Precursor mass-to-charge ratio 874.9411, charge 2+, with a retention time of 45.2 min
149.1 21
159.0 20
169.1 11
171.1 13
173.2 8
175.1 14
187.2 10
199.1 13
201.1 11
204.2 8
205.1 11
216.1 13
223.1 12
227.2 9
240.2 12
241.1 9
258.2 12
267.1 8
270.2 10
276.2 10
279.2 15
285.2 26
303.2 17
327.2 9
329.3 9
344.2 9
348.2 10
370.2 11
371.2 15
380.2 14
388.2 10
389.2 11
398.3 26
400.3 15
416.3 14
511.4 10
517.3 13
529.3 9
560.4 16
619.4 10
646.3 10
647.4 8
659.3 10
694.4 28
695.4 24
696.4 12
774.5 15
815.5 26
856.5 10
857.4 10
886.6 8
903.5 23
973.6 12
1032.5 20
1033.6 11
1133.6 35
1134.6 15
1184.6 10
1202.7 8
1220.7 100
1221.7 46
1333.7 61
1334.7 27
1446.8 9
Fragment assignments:
175.1,y1
276.2,y2
389.2,y3
517.3,y4
646.3,y5
774.5,y6
903.5,y7
1032.5,y8
1133.6,y9
1220.7,y10
1333.7,y11
1446.8,y12
159.0,b2
216.1,b3
303.2,b4
416.3,b5
529.3,b6
258.2,y2-18
371.2,y3-18
1202.7,y10-18
285.2,b4-18
398.3,b5-18
511.4,b6-18
388.2,a5
1033.6,y8 M+1
1134.6,y9 M+1
1221.7,y10 M+1
1334.7,y11 M+1
Rank 1: SAGSLLSTEEQEQLTR (confident)
Modified residues: none
Elemental formula: C71H121N21O30
Calculated monoisotopic mass: 1747.8588 Da
Explained intensity: 58%
Backbone bonds with an ion: 14 of 15
Protein match: peptide chain release factor N(5)-glutamine methyltransferase (Tb10.6k15.0440, Q389Z0)
Residues: 83-98
Observed mass: 1747.868 Da

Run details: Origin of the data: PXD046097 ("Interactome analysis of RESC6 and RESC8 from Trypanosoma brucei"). The sample is from Trypanosoma brucei. Sample conditions: strain: procyclic form 29-13; material: mitochondrial extract; extract: streptavidin pulldown of biotinylated proteins; genotype: RESC8-TurboID, RESC14 RNAi. The sample was digested using trypsin. The instrument in this experiment was Orbitrap Fusion Lumos; ions were fragmented by HCD. Fragments were measured at unit resolution, so match them within 0.5 m/z.